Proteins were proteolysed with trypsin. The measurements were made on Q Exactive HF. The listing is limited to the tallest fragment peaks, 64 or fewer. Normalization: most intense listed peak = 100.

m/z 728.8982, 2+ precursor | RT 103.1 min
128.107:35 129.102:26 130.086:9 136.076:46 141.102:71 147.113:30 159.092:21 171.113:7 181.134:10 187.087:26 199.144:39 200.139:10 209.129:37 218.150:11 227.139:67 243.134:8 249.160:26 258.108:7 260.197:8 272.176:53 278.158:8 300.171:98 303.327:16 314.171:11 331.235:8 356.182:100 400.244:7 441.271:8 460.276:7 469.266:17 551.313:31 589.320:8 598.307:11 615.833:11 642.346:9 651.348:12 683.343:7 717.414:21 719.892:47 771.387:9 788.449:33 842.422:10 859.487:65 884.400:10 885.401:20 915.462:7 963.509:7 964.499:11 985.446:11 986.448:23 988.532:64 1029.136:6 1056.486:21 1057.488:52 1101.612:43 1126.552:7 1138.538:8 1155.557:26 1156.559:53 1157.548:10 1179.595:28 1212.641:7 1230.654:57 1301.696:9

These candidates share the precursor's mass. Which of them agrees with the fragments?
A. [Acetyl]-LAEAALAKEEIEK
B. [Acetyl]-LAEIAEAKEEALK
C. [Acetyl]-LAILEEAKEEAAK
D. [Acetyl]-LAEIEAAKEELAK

Answer: D
Matches (b and y ions) = 9 for A, 18 for B, 7 for C and 20 for D.

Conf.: strong
Matched peaks: 147.113 y(1) +K, 218.150 y(2) +A, 331.235 y(3) +L, 460.276 y(4) +E, 589.320 y(5) +E, 717.414 y(6) +K, 788.449 y(7) +A, 859.487 y(8) +A, 988.532 y(9) +E, 1101.612 y(10) +I, 551.313 y(10)²⁺, 1230.654 y(11) +E, 615.833 y(11)²⁺, 1301.696 y(12) +A, 651.348 y(12)²⁺, 227.139 b(2) +[Acetyl]-LA, 356.182 b(3) +E, 469.266 b(4) +I, 598.307 b(5) +E, 1126.552 b(10), 129.102 y(1)-H2O, 130.086 y(1)-NH3, 200.139 y(2)-H2O, 1212.641 y(11)-H2O, 642.346 y(12)-H2O²⁺, 209.129 b(2)-H2O, 128.107 a(1), 199.144 a(2), 441.271 a(4), 719.892 precursor-H2O²⁺, 243.134 int EI, 314.171 int AEI